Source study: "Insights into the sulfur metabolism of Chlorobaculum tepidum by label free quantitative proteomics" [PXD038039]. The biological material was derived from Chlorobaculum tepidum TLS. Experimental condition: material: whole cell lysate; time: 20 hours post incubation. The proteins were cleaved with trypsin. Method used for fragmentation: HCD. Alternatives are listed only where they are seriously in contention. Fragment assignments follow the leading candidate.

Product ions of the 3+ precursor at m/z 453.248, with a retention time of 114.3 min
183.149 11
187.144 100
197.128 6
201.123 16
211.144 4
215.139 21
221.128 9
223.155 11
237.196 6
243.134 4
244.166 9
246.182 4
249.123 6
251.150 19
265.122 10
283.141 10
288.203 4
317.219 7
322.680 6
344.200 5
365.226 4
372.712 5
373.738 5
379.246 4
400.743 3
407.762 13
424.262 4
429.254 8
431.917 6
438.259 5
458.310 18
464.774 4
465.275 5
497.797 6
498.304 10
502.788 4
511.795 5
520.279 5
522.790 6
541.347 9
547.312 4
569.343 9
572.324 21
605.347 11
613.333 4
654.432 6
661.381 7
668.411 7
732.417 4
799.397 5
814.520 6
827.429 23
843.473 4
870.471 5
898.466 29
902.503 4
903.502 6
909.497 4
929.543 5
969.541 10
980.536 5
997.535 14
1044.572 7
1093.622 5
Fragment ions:
- 201.123: y2-CH4SO
- 223.155: a2
- 251.150: b2
- 265.122: y2
- 322.680: b6-NH3^2+
- 379.246: b3
- 429.254: b8-H2O^2+
- 431.917: precursor-CH4SO^3+
- 438.259: b8^2+
- 502.788: b9-H2O^2+
- 511.795: b9^2+
- 520.279: y5-CH4SO
- 547.312: b10^2+
- 661.381: b6
- 1093.622: b10
Plausible peptides:
#1 HLKPGQITFAVM[+15.9949] - moderate
Precursor neutral mass: 1356.722 Da